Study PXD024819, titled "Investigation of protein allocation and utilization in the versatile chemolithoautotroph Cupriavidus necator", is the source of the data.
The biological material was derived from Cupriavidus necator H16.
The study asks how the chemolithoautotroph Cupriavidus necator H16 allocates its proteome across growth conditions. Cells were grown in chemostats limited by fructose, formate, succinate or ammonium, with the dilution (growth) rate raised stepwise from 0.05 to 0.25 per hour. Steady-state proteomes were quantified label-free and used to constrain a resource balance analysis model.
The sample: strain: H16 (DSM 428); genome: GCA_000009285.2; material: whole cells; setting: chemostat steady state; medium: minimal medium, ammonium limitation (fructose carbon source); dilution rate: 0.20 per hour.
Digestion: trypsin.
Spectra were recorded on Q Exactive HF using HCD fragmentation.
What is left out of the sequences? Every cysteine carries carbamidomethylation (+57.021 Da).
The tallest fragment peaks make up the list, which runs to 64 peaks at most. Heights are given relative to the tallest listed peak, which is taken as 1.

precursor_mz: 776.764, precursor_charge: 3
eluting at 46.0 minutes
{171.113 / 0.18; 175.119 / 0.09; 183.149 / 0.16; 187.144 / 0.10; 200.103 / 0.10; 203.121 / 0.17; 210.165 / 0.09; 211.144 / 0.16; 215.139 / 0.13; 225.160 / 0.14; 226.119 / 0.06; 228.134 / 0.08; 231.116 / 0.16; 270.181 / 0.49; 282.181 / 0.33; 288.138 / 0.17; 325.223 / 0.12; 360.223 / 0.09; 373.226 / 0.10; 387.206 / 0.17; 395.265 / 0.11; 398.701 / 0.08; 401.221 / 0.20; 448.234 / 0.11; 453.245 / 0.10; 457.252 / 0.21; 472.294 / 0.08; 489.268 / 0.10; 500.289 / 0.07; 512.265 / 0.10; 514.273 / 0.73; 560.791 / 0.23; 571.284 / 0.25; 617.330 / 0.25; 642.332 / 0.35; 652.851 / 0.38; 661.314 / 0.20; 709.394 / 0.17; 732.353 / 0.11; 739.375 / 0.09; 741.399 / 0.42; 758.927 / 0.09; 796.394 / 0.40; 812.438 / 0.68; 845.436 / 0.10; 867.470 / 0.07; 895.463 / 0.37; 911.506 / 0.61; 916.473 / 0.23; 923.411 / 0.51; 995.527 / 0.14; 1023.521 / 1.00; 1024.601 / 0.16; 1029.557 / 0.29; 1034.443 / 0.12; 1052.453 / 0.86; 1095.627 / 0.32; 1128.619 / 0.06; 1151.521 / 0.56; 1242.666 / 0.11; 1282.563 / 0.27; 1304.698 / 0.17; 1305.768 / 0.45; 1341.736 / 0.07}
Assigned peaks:
175.119 → y1+
457.252 → y4+
514.273 → y5+
642.332 → y6+
741.399 → y7+
812.438 → y8+
911.506 → y9+
1095.627 → y11+
1305.768 → y13+
571.284 → b5+
739.375 → b7+
796.394 → b8+
398.701 → b8++
895.463 → b9+
448.234 → b9++
1023.521 → b10+
512.265 → b10++
560.791 → b11++
617.330 → b12++
1304.698 → b13+
652.851 → b13++
709.394 → b14++
758.927 → b15++
867.470 → a9+
995.527 → a10+
183.149 → int PL-CO
211.144 → int PL
226.119 → int QP
228.134 → int VQ
282.181 → int PLA
395.265 → int PLAI
453.245 → int PAGVQ
Suggested sequence: REDVAPAGVQPLAIVAVQGPNAR - 0.99
Mods: none
Chemical formula: C101H170N32O31
Monoisotopic mass: 2327.2710 Da
Backbone bonds with an ion: 15 of 22
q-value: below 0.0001
Taxon: Cupriavidus necator
Precursor neutral mass: 2327.270 Da
Stretches of unproven order: R1-A5, P6-A7, P20-A22
Probable second peptide in the scan: IGVMVEFDGDEAAAK, charge 2, m/z 776.37; its peaks: b2+ 171.113, b3+ 270.181, y4+ 360.223, b4+ 401.221, y5+ 489.268, b5+ 500.289, y7+ 661.314, y9+ 923.411, y10+ 1052.453, y11+ 1151.521, y12+ 1282.563